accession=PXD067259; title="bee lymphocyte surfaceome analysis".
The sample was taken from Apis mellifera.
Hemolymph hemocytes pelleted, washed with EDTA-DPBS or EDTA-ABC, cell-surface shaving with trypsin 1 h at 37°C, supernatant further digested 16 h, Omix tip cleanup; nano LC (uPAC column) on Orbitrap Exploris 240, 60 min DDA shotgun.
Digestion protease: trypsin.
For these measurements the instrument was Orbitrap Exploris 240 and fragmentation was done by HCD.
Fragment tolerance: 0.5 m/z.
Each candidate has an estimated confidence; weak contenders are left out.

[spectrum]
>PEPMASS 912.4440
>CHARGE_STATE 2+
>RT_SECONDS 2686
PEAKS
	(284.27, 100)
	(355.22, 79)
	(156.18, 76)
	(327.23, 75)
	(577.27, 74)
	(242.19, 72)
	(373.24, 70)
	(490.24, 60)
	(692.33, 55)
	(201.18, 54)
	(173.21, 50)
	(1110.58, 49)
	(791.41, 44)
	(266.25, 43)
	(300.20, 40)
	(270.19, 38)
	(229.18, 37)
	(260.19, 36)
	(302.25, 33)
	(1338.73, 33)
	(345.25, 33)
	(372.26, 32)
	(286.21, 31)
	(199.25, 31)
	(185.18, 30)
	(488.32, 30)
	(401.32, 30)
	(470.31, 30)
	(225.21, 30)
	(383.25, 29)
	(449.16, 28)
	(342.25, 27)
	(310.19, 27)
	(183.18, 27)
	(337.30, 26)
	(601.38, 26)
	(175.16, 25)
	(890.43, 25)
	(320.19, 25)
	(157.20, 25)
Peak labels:
156.18 y1 +H
270.19 y2 +N
327.23 y3 +G
490.24 y4 +Y
577.27 y5 +S
692.33 y6 +D
791.41 y7 +V
890.43 y8 +V
1110.58 y10 +GY
1338.73 y12 +DL
201.18 b2 +IS
302.25 b3 +T
373.24 b4 +A
601.38 b6 +ID
310.19 y3-NH3
183.18 b2-H2O
284.27 b3-H2O
355.22 b4-H2O
173.21 a2
345.25 a4
Candidates, best first:
- ISTAIDLGYVVDSYGNH | almost certain
Formula: C81H122N20O28; Calculated mass: 1822.8737 Da; Explained intensity: 61%; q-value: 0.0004; Precursor neutral mass: 1822.873 Da; Specificity: one end was not made by the enzyme